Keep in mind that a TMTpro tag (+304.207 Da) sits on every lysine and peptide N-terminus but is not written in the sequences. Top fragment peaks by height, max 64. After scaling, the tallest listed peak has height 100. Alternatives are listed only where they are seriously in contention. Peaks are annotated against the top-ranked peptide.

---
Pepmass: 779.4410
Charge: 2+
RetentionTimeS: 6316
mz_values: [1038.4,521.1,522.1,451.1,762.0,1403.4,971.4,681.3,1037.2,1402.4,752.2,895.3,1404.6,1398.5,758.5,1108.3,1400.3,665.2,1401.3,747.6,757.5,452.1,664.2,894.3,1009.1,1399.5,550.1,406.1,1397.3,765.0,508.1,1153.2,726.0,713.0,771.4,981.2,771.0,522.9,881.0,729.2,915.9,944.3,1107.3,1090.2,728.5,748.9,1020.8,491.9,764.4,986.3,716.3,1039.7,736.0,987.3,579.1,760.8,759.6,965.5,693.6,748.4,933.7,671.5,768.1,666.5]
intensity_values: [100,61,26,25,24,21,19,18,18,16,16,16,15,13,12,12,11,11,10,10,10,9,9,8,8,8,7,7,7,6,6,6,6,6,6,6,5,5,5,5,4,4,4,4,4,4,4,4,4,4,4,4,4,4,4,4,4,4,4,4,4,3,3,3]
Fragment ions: 451.1 -> y1 +K | 550.1 -> y2 +V | 664.2 -> y3 +N | 406.1 -> b1 +T | 521.1 -> b2 +D | 894.3 -> b5 +PFE | 1107.3 -> b7 +NV | 452.1 -> y1 13C | 522.1 -> b2 13C
First choice: TDPFENVK
Conf.: 95%
Alternatives: none
Modifications: only the fixed ones
Chemical formula: C58[13C]14H114N12[15N]4O21
Precursor error: -1.4 ppm
Matched intensity: 23%
Measured neutral mass: 1556.867 Da
Order taken from the database: P3-E5

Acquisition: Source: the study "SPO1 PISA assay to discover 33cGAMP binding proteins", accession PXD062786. The origin of the sample is Bacillus phage SPO1. Proteins were cut into peptides with trypsin. Instrument: Orbitrap Eclipse (fragmentation by CID). Fragment m/z values are accurate only to about 0.5.